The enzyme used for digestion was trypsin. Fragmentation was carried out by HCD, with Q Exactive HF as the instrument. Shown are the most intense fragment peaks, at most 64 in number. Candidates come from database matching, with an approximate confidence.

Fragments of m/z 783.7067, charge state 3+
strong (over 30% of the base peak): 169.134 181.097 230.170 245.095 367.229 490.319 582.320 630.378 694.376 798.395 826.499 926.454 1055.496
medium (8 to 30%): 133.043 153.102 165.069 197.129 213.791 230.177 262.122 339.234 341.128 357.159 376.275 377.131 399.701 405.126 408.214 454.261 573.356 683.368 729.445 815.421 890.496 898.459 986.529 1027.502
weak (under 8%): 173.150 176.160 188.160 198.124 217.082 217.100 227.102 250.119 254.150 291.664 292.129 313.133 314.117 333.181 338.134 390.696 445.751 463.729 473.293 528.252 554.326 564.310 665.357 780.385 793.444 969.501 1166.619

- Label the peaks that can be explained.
  y1+ +K(tmt) = 376.275; y2+ +N = 490.319; y4+ +GM(ox) = 694.376; y5+ +V = 793.444; y6+ +P = 890.496; y6++ = 445.751; b1+ +(tmt)-H = 367.229; b2+ +S = 454.261; b3+ +Q = 582.320; b3++ = 291.664; b4+ +T = 683.368; b5+ +D = 798.395; b5++ = 399.701; b6+ +Q = 926.454; b6++ = 463.729; b7+ +E = 1055.496; b7++ = 528.252; y2-NH3+ = 473.293; y3-CH4SO+ = 573.356; y4-CH4SO+ = 630.378; y5-CH4SO+ = 729.445; y6-CH4SO+ = 826.499; y7-CH4SO+ = 986.529; b3-H2O+ = 564.310; b4-H2O+ = 665.357; b4-H2O++ = 333.181; b5-H2O+ = 780.385; b5-H2O++ = 390.696; a1+ = 339.234; a3+ = 554.326; a6+ = 898.459; a7+ = 1027.502; internal PVG = 254.150; internal C(cam)PV = 357.159; internal PM(ox)C(cam) = 405.126; Imm-C(cam) = 133.043; intact tag = 230.170

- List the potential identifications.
  (tmt)-HSQTDQEPM(ox)C(cam)PVGM(ox)NK(tmt)
Probability correct: 99%
Also possible: none found

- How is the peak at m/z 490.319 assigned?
  At m/z 490.319 the ion is y2+, which denotes the last 2 residues (NK), charge 1+.

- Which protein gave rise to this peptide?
  Collagen alpha-2(IV) chain (Col4a2, P08122), residues 1490 to 1505.

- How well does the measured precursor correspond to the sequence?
  The calculated m/z is 783.7061, so the error is +0.8 ppm.